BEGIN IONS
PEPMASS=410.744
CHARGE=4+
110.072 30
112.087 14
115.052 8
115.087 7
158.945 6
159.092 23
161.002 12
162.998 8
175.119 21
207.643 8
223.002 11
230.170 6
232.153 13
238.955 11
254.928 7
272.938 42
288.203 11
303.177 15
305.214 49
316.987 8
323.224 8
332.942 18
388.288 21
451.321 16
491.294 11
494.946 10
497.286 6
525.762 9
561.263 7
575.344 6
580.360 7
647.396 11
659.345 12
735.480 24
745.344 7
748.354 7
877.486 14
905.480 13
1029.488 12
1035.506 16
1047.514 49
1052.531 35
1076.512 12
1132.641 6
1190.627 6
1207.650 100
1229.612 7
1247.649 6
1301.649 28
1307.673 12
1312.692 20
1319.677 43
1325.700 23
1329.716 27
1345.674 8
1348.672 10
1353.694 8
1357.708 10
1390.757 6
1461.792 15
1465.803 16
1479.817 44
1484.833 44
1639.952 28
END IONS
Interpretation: [TMTpro]-WREEQRK[TMTpro]
Chance of being right: 0.90
Also possible: none
Modifications: a TMTpro tag on the N-terminus and a TMTpro tag on K7; Calculated mass: 1638.9451 Da; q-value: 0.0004; Neutral mass: 1638.947 Da; Order taken from the database: Q5-R6
Fragment annotation: 112.09 imm. R-NH3, 159.09 imm. W, 305.21 intact tag, 451.32 y(1), 491.29 b(1), 497.29 y(5) 2+, 647.40 b(2), 735.48 y(3), 877.49 a(4), 905.48 b(4), 1132.64 y(6)-NH3, 1639.95 prec

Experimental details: Origin (species): Homo sapiens. Digestion was done with trypsin. Acquisition instrument: Q Exactive HF-X. Fragments with a clear isotope pattern were recalculated as singly charged ions.